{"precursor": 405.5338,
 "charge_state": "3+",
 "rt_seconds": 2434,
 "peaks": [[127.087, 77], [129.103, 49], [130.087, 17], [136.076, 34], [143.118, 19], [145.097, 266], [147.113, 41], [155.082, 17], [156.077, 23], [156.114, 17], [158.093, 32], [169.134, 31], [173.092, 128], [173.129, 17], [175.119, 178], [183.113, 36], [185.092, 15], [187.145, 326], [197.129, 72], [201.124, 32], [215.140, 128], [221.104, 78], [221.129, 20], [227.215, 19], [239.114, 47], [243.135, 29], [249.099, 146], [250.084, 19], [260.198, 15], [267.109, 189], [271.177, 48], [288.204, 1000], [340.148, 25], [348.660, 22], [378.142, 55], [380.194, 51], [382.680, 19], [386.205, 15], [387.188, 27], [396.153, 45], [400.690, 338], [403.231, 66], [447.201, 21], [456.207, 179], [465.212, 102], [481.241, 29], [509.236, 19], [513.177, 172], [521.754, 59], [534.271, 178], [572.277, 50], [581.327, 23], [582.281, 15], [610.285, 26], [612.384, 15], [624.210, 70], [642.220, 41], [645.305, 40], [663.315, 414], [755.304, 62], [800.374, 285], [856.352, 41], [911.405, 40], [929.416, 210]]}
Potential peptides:
1. ATIEHEMDLR | confident, 99%
Modified residues: none
Formula: C50H83N15O18S
Calculated monoisotopic mass: 1213.5761 Da
Mass error: +2.8 ppm
Matched intensity: 84%
Bond coverage: 9 of 9
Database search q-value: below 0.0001
From protein: ATPase family AAA domain containing 3 (atad3, Q6NZU8)
Species: Danio rerio
Observed mass: 1213.580 Da
Fragment matches: 145.10: a2, 155.08: b2-H2O, 158.09: y1-NH3, 173.09: b2, 175.12: y1, 187.15: internal TI-CO, 197.13: internal TI-H2O, 215.14: internal TI, 239.11: internal EH-CO, 243.14: internal IE, 249.10: internal EH-H2O, 267.11: internal EH, 271.18: y2-NH3, 288.20: y2, 378.14: internal EHE-H2O, 380.19: internal IEH, 386.21: y3-NH3, 396.15: internal EHE, 400.69: y6++, 403.23: y3, 456.21: y7-H2O++, 465.21: y7++, 481.24: internal TIEH, 509.24: internal IEHE, 513.18: internal HEMD, 521.75: y8++, 534.27: y4, 572.28: y9++, 645.31: y5-H2O, 663.32: y5, 800.37: y6, 911.41: y7-H2O, 929.42: y7

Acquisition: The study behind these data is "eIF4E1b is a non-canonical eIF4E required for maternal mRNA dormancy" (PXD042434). The sample material stems from Danio rerio. The peptides come from proteins digested with trypsin. Fragmentation | HCD.